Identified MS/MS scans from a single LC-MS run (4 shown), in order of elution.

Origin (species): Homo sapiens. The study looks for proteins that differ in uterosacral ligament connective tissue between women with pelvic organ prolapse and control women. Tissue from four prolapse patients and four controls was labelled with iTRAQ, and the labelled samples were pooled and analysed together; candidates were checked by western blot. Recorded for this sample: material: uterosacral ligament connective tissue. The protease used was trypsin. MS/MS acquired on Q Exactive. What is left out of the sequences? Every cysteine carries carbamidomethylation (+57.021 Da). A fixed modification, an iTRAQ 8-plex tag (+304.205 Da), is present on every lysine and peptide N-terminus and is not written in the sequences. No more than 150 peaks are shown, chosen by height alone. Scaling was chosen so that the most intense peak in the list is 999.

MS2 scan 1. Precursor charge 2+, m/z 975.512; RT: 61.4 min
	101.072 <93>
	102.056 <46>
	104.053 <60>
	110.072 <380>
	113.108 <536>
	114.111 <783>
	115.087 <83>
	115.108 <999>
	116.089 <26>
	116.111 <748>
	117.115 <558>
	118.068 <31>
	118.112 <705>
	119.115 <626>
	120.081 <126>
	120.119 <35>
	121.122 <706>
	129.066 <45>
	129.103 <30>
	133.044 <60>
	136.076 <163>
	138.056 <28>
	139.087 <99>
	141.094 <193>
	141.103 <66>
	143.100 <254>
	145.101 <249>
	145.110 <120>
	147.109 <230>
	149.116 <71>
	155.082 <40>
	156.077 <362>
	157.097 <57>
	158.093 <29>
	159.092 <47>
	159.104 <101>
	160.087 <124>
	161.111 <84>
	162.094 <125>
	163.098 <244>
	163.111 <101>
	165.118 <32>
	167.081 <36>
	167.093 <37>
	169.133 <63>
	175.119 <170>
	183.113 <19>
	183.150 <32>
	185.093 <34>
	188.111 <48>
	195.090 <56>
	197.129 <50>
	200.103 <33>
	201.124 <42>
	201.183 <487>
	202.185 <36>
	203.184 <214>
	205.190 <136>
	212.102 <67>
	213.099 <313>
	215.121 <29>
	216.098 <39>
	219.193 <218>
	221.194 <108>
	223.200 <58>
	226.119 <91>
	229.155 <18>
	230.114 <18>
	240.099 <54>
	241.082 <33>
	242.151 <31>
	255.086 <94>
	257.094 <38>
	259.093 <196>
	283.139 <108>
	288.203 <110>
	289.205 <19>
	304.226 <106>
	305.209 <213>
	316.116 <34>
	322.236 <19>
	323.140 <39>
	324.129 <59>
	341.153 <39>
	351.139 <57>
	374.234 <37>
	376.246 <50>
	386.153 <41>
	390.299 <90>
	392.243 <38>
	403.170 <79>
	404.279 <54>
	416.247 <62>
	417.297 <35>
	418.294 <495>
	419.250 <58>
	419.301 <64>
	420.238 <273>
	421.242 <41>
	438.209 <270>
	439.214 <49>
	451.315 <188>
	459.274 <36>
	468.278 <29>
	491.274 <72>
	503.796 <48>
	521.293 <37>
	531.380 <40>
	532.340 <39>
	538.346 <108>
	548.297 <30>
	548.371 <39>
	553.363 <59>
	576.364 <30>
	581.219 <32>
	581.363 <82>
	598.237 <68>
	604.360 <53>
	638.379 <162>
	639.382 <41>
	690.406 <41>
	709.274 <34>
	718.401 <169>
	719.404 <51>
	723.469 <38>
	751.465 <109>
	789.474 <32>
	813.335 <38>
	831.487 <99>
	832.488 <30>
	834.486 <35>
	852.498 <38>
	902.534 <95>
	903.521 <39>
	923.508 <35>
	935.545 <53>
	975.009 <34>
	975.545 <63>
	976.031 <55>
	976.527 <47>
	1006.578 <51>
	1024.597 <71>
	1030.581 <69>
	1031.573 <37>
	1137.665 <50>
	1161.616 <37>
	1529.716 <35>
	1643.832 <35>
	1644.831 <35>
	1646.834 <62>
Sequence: LYGITTALSQCPQGH
Probability: 0.90
Mods: only the fixed ones
Backbone bonds with an ion: 12 of 14
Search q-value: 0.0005
Termini: one end was not made by the enzyme
Assigned peaks:
| m/z | ion |
|---|---|
| 156.077 | y1+ |
| 213.099 | y2+ |
| 341.153 | y3+ |
| 438.209 | y4+ |
| 598.237 | y5+ |
| 813.335 | y7+ |
| 418.294 | b1+ |
| 581.363 | b2+ |
| 638.379 | b3+ |
| 751.465 | b4+ |
| 852.498 | b5+ |
| 1024.597 | b7+ |
| 1137.665 | b8+ |
| 324.129 | y3-NH3+ |
| 581.219 | y5-NH3+ |
| 709.274 | y6-NH3+ |
| 834.486 | b5-H2O+ |
| 935.545 | b6-H2O+ |
| 1006.578 | b7-H2O+ |
| 390.299 | a1+ |
| 553.363 | a2+ |
| 723.469 | a4+ |
| 283.139 | int(PQG) |
| 101.072 | Q immonium |
| 110.072 | H immonium |
| 133.044 | C(cam) immonium |
| 136.076 | Y immonium |
| 113.108 | reporter ion |
| 114.111 | reporter ion |
| 115.108 | reporter ion |
| 116.111 | reporter ion |
| 117.115 | reporter ion |
| 118.112 | reporter ion |
| 119.115 | reporter ion |
| 120.119 | reporter ion |
| 121.122 | reporter ion |
| 419.301 | b1+ iso1 |
| 439.214 | y4+ iso1 |
| 639.382 | b3+ iso1 |

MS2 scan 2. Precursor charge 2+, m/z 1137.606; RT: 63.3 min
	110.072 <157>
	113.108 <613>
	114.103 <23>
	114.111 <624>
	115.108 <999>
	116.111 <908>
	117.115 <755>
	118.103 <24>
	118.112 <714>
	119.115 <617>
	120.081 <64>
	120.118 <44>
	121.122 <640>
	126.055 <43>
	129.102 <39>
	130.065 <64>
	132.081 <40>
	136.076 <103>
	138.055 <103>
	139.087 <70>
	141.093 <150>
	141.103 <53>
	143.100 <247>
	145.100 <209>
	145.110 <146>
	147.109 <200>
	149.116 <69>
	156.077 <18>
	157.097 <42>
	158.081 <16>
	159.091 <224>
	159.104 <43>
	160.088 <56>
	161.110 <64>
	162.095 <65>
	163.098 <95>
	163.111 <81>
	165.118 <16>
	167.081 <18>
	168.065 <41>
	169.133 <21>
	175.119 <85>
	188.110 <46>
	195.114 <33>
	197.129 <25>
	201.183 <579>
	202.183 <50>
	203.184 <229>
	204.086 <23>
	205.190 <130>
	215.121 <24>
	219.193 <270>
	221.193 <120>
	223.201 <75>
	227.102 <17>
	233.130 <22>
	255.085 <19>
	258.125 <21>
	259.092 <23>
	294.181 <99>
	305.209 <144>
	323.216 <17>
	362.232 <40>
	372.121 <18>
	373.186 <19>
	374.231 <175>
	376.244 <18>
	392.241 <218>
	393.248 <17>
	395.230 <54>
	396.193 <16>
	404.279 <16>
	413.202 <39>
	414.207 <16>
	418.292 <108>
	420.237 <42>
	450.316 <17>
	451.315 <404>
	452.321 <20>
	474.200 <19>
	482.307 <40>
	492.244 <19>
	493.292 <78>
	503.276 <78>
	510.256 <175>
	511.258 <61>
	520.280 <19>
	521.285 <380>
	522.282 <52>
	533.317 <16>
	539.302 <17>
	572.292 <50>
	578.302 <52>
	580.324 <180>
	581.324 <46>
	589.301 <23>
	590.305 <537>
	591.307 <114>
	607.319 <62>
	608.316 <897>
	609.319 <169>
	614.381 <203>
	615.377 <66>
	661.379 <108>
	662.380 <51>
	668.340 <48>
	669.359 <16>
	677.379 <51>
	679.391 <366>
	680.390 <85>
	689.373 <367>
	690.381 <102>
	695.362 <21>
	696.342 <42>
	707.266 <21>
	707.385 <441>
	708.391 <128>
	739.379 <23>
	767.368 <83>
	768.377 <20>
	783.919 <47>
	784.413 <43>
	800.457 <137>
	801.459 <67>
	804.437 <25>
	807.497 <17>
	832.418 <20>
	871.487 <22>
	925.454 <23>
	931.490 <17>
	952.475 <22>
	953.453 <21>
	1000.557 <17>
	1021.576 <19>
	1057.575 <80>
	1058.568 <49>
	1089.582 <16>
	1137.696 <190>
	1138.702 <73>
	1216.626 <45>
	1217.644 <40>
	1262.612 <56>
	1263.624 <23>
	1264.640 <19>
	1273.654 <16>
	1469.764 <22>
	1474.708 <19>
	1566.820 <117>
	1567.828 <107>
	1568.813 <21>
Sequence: SESVPPVTDWAWYK via the M+1 peak
Probability: 0.99
Mods: only the fixed ones
Backbone bonds with an ion: 11 of 13
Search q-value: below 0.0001
Assigned peaks:
| m/z | ion |
|---|---|
| 451.315 | y1+ |
| 614.381 | y2+ |
| 800.457 | y3+ |
| 871.487 | y4+ |
| 1057.575 | y5+ |
| 1273.654 | y7+ |
| 1469.764 | y9+ |
| 1566.820 | y10+ |
| 783.919 | y10++ |
| 392.241 | b1+ |
| 521.285 | b2+ |
| 608.316 | b3+ |
| 707.385 | b4+ |
| 804.437 | b5+ |
| 1000.557 | b7+ |
| 1216.626 | b9+ |
| 503.276 | b2-H2O+ |
| 590.305 | b3-H2O+ |
| 689.373 | b4-H2O+ |
| 493.292 | a2+ |
| 580.324 | a3+ |
| 679.391 | a4+ |
| 169.133 | int(VP-CO) |
| 195.114 | int(PP) |
| 197.129 | int(VP) |
| 258.125 | int(WA) |
| 294.181 | int(VPP) |
| 393.248 | int(VPPV) |
| 395.230 | int(PPVT) |
| 413.202 | int(ESVP) |
| 474.200 | int(TDWA) |
| 510.256 | int(PPVTD) |
| 136.076 | Y immonium |
| 159.091 | W immonium |
| 305.209 | tag ion |
| 113.108 | reporter ion |
| 114.103 | reporter ion |
| 114.111 | reporter ion |
| 115.108 | reporter ion |
| 116.111 | reporter ion |
| 117.115 | reporter ion |
| 118.103 | reporter ion |
| 118.112 | reporter ion |
| 119.115 | reporter ion |
| 120.118 | reporter ion |
| 121.122 | reporter ion |
| 414.207 | int(ESVP) iso1 |
| 452.321 | y1+ iso1 |
| 511.258 | int(PPVTD) iso1 |
| 581.324 | a3+ iso1 |
| 591.307 | b3-H2O+ iso1 |
| 609.319 | b3+ iso1 |
| 680.390 | a4+ iso1 |
| 690.381 | b4-H2O+ iso1 |
| 708.391 | b4+ iso1 |
| 801.459 | y3+ iso1 |
| 1567.828 | y10+ iso1 |

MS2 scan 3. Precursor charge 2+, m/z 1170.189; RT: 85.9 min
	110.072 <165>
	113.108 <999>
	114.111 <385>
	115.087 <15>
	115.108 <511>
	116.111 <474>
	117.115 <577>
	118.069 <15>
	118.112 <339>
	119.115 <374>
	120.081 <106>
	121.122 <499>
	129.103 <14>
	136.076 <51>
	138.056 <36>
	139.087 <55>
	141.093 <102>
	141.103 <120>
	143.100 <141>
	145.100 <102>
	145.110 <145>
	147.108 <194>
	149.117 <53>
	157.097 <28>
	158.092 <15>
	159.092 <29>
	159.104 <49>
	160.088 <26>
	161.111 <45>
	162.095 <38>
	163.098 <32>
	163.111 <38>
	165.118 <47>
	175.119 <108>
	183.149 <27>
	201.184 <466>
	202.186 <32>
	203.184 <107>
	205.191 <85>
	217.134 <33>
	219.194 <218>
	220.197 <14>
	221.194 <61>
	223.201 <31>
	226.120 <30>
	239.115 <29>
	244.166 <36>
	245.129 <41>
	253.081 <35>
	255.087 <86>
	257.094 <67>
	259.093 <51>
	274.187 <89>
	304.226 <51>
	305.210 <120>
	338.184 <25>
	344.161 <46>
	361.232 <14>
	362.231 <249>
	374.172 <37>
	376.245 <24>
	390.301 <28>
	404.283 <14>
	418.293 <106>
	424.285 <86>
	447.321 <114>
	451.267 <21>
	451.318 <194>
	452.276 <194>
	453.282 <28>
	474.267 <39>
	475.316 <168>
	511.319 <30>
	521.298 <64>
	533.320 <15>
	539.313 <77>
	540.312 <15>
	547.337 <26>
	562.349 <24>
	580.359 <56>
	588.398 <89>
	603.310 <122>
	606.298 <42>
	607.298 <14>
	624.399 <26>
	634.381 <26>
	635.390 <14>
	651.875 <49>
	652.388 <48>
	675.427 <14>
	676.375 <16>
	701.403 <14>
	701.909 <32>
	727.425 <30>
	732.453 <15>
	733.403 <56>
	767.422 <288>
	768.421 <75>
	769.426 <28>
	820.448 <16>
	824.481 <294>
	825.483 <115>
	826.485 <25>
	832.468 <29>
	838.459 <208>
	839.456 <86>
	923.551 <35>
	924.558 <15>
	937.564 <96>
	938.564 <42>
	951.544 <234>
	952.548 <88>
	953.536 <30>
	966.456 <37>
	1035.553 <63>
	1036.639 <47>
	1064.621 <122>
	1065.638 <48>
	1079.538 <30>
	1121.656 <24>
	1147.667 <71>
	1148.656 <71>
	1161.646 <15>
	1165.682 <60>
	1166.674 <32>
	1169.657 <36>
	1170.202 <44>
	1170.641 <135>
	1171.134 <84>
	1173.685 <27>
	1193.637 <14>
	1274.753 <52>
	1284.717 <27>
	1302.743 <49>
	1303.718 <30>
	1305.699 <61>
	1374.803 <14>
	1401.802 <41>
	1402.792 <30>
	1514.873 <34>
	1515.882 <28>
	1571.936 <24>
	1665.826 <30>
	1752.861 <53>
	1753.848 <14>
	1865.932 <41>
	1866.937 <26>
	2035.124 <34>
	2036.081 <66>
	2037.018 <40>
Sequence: FSLDALITHVLPFEK via the M+1 peak
Probability: 0.99
Mods: only the fixed ones
Backbone bonds with an ion: 14 of 14
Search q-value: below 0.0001
Assigned peaks:
| m/z | ion |
|---|---|
| 451.318 | y1+ |
| 580.359 | y2+ |
| 727.425 | y3+ |
| 824.481 | y4+ |
| 937.564 | y5+ |
| 1036.639 | y6+ |
| 1173.685 | y7+ |
| 1274.753 | y8+ |
| 1571.936 | y11+ |
| 452.276 | b1+ |
| 539.313 | b2+ |
| 652.388 | b3+ |
| 767.422 | b4+ |
| 838.459 | b5+ |
| 951.544 | b6+ |
| 1064.621 | b7+ |
| 1165.682 | b8+ |
| 1302.743 | b9+ |
| 651.875 | b9++ |
| 1401.802 | b10+ |
| 701.403 | b10++ |
| 1514.873 | b11+ |
| 562.349 | y2-H2O+ |
| 521.298 | b2-H2O+ |
| 634.381 | b3-H2O+ |
| 820.448 | b5-H2O+ |
| 1147.667 | b8-H2O+ |
| 1284.717 | b9-H2O+ |
| 424.285 | a1+ |
| 511.319 | a2+ |
| 624.399 | a3+ |
| 923.551 | a6+ |
| 338.184 | int(THV) |
| 374.172 | int(PFE) |
| 451.267 | int(ITHV) |
| 110.072 | H immonium |
| 305.210 | tag ion |
| 113.108 | reporter ion |
| 114.111 | reporter ion |
| 115.108 | reporter ion |
| 116.111 | reporter ion |
| 117.115 | reporter ion |
| 118.112 | reporter ion |
| 119.115 | reporter ion |
| 121.122 | reporter ion |
| 453.282 | b1+ iso1 |
| 540.312 | b2+ iso1 |
| 635.390 | b3-H2O+ iso1 |
| 701.909 | b10++ iso1 |
| 768.421 | b4+ iso1 |
| 769.426 | b4+ iso2 |
| 825.483 | y4+ iso1 |
| 826.485 | y4+ iso2 |
| 839.456 | b5+ iso1 |
| 924.558 | a6+ iso1 |
| 938.564 | y5+ iso1 |
| 952.548 | b6+ iso1 |
| 1515.882 | b11+ iso1 |

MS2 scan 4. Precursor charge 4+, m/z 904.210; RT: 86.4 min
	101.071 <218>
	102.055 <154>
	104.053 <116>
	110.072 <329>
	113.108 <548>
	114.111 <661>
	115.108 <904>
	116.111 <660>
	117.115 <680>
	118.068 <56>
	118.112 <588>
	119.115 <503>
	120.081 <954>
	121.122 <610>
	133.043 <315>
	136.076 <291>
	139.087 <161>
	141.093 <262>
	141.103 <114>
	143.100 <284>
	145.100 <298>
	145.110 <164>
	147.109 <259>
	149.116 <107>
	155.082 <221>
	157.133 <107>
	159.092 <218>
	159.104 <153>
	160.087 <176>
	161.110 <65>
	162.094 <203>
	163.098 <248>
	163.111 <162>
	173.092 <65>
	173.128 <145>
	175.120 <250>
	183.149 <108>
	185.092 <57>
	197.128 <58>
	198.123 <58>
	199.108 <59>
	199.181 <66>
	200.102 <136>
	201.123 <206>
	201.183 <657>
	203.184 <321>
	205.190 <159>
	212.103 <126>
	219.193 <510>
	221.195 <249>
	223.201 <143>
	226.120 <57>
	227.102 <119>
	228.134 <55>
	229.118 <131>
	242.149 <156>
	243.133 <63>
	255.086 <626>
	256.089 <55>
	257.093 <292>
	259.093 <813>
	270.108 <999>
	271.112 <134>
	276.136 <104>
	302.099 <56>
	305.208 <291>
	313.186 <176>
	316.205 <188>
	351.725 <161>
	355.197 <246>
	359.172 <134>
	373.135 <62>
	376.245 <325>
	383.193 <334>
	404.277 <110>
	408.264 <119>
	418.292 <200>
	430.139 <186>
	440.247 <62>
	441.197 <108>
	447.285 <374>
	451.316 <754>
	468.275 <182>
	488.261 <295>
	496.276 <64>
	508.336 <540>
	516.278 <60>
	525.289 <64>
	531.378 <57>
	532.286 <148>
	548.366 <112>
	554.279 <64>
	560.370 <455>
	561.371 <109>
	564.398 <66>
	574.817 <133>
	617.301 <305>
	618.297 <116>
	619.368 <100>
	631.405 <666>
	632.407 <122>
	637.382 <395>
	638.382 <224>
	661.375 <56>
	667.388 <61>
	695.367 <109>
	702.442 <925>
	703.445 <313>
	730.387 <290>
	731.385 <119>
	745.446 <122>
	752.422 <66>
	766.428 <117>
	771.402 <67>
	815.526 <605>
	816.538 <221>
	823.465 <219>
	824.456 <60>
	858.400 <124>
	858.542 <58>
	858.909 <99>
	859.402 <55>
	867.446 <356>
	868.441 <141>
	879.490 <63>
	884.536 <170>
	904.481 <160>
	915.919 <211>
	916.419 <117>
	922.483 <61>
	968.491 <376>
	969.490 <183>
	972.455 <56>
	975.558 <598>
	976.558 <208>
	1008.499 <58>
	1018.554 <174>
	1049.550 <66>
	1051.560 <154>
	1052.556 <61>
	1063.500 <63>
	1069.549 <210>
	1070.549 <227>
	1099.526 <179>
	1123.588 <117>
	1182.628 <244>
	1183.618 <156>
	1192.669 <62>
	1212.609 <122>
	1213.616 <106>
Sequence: AALAALCPGDLIQAIN[+0.9840]GESTELMTHLEAQNR via the M+1 peak
Probability: 0.90
Mods: deamidation on N16
Backbone bonds with an ion: 18 of 30
Assigned peaks:
| m/z | ion |
|---|---|
| 175.120 | y1+ |
| 488.261 | y4+ |
| 617.301 | y5+ |
| 730.387 | y6+ |
| 867.446 | y7+ |
| 968.491 | y8+ |
| 1099.526 | y9+ |
| 1212.609 | y10+ |
| 858.400 | y15++ |
| 915.919 | y16++ |
| 972.455 | y17++ |
| 376.245 | b1+ |
| 447.285 | b2+ |
| 560.370 | b3+ |
| 631.405 | b4+ |
| 702.442 | b5+ |
| 815.526 | b6+ |
| 975.558 | b7+ |
| 1063.500 | y19-NH3++ |
| 270.108 | int(PGD) |
| 302.099 | int(N[+0.9840]GE) |
| 313.186 | int(IQA) |
| 383.193 | int(PGDL) |
| 430.139 | int(CPGD) |
| 496.276 | int(PGDLI) |
| 101.071 | Q immonium |
| 102.055 | E immonium |
| 104.053 | M immonium |
| 110.072 | H immonium |
| 133.043 | C(cam) immonium |
| 113.108 | reporter ion |
| 114.111 | reporter ion |
| 115.108 | reporter ion |
| 116.111 | reporter ion |
| 117.115 | reporter ion |
| 118.112 | reporter ion |
| 119.115 | reporter ion |
| 121.122 | reporter ion |
| 271.112 | int(PGD) iso1 |
| 561.371 | b3+ iso1 |
| 632.407 | b4+ iso1 |
| 703.445 | b5+ iso1 |
| 731.385 | y6+ iso1 |
| 858.909 | y15++ iso1 |
| 868.441 | y7+ iso1 |
| 916.419 | y16++ iso1 |
| 969.490 | y8+ iso1 |
| 976.558 | b7+ iso1 |
| 1213.616 | y10+ iso1 |